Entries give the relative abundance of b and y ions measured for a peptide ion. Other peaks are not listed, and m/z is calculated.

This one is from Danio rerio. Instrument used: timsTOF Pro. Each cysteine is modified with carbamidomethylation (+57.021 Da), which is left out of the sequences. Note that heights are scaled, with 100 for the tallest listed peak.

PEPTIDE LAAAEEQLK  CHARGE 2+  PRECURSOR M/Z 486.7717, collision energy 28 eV
256.166  33 [b3]
260.197  13 [y2]
327.203  4 [b4]
388.255  22 [y3]
456.245  15 [b5]
517.298  30 [y4]
585.288  13 [b6]
646.341  67 [y5]
713.346  23 [b7]
717.378  43 [y6]
788.415  100 [y7]
826.430  17 [b8]
859.452  86 [y8]

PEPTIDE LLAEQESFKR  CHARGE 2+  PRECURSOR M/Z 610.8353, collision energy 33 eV
227.175  18 [b2]
298.213  36 [b3]
303.214  17 [y2]
427.255  5 [b4]
450.282  27 [y3]
537.314  29 [y4]
555.314  18 [b5]
666.357  27 [y5]
684.356  6 [b6]
794.416  42 [y6]
923.458  19 [y7]
994.495  34 [y8]
1046.552  100 [b9]
1107.579  16 [y9]

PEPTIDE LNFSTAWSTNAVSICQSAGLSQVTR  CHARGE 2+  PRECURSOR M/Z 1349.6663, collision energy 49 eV
276.167  22 [y2]
375.203  15 [b3]
375.235  36 [y3]
462.235  7 [b4]
503.294  37 [y4]
563.282  26 [b5]
590.326  44 [y5]
634.320  42 [b6]
703.410  6 [y6]
760.431  100 [y7]
820.399  22 [b7]
831.468  22 [y8]
907.431  8 [b8]
918.500  15 [y9]
1008.479  7 [b9]
1046.559  35 [y10]
1193.559  17 [b11]
1206.590  7 [y11]
1292.627  18 [b12]
1319.674  19 [y12]
1406.706  26 [y13]
1492.743  6 [b14]
1505.774  8 [y14]

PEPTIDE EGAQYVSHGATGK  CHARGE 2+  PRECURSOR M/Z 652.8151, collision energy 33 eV
305.182  35 [y3]
376.219  33 [y4]
386.167  16 [b4]
433.241  36 [y5]
549.230  17 [b5]
570.299  26 [y6]
657.331  100 [y7]
756.400  22 [y8]
872.390  19 [b8]
919.463  16 [y9]
1000.448  14 [b10]
1047.522  7 [y10]